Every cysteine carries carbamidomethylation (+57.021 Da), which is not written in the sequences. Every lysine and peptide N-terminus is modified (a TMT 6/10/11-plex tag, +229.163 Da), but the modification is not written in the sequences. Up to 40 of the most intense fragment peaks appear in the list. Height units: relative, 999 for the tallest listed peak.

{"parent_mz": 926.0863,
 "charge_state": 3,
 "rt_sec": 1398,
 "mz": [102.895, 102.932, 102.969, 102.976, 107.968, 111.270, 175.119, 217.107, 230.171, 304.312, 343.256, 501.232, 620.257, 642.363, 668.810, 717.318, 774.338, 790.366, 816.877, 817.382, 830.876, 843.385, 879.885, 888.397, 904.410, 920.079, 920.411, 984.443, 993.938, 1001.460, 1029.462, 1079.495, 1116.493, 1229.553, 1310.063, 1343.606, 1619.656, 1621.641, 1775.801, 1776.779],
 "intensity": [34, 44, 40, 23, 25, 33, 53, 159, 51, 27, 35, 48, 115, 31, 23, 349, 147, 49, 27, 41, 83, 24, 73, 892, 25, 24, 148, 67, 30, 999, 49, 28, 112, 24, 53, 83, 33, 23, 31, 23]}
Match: LCRPCQCNDNIDPNAVGNCNR
Certainty: firm
Also possible: none
Chemical formula: C105[13C]4H179N38[15N]O38S4 | Theoretical neutral mass: 2775.2261 Da | Share of listed intensity explained: 84% | Bonds covered: 10 of 20 | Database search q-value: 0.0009 | Organism: Rattus norvegicus | Observed mass: 2775.237 Da
Fragment matches: y1 (175.119) | whole tag (230.171) | b1 (343.256) | y9^2 (501.232) | y5 (620.257) | b3-NH3 (642.363) | b9^2 (717.318) | b10^2 (774.338) | y7 (790.366) | b11^2 (830.876) | b12-NH3^2 (879.885) | b12^2 (888.397) | y8 (904.410) | precursor-H2O^3 (920.079) | precursor-NH3^3 (920.411) | y9-NH3 (984.443) | b14^2 (993.938) | y9 (1001.460) | b15^2 (1029.462) | y10 (1116.493) | y11 (1229.553) | y12 (1343.606) | b12 (1775.801)

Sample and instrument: Species of origin: Rattus norvegicus. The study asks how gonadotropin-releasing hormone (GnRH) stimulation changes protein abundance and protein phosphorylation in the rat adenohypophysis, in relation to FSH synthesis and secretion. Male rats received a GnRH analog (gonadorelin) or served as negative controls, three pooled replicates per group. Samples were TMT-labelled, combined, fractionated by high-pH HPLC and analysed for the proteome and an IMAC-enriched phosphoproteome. Peptides were generated by digestion with trypsin. Fragment spectra were generated by HCD and measured on Q Exactive HF.